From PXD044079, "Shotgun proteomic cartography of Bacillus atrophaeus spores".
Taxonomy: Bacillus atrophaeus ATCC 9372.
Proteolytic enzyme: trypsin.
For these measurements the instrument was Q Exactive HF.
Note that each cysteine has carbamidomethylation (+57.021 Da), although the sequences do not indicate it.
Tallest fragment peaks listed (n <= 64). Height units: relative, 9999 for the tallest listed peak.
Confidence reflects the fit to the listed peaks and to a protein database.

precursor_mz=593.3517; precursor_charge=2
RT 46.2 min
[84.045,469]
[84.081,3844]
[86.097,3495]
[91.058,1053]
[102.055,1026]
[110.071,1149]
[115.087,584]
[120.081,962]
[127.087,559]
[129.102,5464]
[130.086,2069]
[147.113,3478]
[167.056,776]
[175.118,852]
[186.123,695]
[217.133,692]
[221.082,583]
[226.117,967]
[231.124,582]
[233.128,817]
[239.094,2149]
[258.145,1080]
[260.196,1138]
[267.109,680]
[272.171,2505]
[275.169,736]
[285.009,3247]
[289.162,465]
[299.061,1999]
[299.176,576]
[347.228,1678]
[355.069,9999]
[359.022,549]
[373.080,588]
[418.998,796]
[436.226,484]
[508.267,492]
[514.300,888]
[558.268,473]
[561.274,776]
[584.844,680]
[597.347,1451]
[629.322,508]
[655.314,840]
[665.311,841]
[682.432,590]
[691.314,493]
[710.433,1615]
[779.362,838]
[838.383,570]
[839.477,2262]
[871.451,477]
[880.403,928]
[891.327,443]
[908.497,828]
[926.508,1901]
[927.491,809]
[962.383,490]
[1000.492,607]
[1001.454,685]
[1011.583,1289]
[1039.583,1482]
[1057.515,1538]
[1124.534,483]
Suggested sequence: RQQIAIESLK, probability 99%
Precursor error: +0.9 ppm
Bond coverage: 5 of 9
Source protein: Quaternary amine transport ATP-binding protein (BATR1942_20135, A0ABM5M468)
Protein positions: 146-155
Residues whose order the peaks leave open: R1-A5
Labelled peaks: {"84.045": "immonium E-H2O", "84.081": "immonium K-NH3", "86.097": "immonium L/I", "102.055": "immonium E", "129.102": "y1-H2O", "130.086": "y1-NH3", "147.113": "y1", "260.196": "y2", "299.176": "b5++", "347.228": "y3", "584.844": "parent-NH3++", "597.347": "b5", "682.432": "a6", "710.433": "b6", "839.477": "b7", "908.497": "b8-H2O", "926.508": "b8", "1011.583": "y9-H2O", "1039.583": "b9"}